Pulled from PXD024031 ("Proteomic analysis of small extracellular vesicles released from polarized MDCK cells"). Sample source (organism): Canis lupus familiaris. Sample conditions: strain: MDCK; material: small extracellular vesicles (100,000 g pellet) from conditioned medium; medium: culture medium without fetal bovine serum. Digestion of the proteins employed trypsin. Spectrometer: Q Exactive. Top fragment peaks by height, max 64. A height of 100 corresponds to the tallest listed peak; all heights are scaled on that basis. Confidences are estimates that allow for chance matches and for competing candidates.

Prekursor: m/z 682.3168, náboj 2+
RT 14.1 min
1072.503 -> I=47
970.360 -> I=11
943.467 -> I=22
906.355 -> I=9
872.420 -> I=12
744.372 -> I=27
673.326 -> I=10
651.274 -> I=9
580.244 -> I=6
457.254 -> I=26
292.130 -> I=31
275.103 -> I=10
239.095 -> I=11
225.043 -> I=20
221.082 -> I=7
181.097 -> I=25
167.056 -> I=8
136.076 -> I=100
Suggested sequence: YQEAQASEGPQR
Estimated confidence: firm, 99%
Modifications: none
Chemical formula: C56H86N18O22
Calculated mass: 1362.6164 Da
Mass error: +1.9 ppm
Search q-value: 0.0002
Fragment ions:
136.076: immonium Y
275.103: b2-NH3
292.130: b2
457.254: y4
673.326: y6
744.372: y7
872.420: y8
943.467: y9
1072.503: y10